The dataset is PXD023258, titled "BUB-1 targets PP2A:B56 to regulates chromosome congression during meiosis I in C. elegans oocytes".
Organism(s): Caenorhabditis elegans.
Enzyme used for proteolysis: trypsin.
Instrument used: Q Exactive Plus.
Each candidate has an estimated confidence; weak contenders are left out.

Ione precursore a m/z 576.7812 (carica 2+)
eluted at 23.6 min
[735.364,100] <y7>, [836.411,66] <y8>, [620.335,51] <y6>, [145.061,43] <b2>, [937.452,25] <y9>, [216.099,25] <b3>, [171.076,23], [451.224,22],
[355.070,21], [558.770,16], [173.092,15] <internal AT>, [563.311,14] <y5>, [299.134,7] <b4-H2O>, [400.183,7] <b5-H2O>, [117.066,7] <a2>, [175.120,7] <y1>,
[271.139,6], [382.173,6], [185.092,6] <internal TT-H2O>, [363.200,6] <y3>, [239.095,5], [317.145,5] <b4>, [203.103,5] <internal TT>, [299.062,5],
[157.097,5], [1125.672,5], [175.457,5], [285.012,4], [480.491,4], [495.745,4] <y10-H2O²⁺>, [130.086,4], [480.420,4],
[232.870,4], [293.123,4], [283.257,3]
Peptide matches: {"SGATTN(deam)GSLSTR": "99%"}
Chemical formula: C44H77N15O21
Matched intensity: 73%
Source protein: RanBP2-type domain-containing protein (npp-7, P91457)
Observed mass: 1151.548 Da